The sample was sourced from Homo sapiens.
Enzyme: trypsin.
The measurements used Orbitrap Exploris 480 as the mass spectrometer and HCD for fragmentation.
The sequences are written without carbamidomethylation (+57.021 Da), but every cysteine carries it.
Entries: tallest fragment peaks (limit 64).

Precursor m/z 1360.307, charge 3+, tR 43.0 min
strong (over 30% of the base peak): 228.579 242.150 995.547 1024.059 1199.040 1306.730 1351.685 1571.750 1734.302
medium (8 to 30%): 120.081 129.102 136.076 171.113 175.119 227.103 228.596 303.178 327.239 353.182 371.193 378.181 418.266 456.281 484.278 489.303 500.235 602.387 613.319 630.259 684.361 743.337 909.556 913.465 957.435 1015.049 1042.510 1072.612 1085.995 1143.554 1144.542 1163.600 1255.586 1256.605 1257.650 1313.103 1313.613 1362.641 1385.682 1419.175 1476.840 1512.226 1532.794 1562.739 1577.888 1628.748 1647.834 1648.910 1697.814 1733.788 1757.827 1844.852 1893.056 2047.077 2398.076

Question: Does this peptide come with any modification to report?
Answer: Modifications to report: none.

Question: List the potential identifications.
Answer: LGALEEPDMTGQLVDLPEYYSWGEELTETQHMIQR, high

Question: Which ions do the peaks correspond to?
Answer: 175.119 (y1), 303.178 (y2), 684.361 (y5), 913.465 (y7), 1042.510 (y8), 1143.554 (y9), 1385.682 (y11), 1571.750 (y13), 1757.827 (y14), 1844.852 (y15), 1085.995 (y17^2), 1199.040 (y19^2), 1255.586 (y20^2), 1313.103 (y21^2), 1362.641 (y22^2), 1419.175 (y23^2), 1733.788 (y29^2), 171.113 (b2), 242.150 (b3), 484.278 (b5), 613.319 (b6), 456.281 (a5), 371.193 (internal GALE), 630.259 (internal PDMTGQ), 136.076 (imm(Y)), 1313.613 (y21^2 isotope), 1734.302 (y29^2 isotope)

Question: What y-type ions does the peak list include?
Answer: y1, y2, y5, y7, y8, y9, y11, y13, y14, y15, y17, y19, y20, y21, y22, y23 and y29.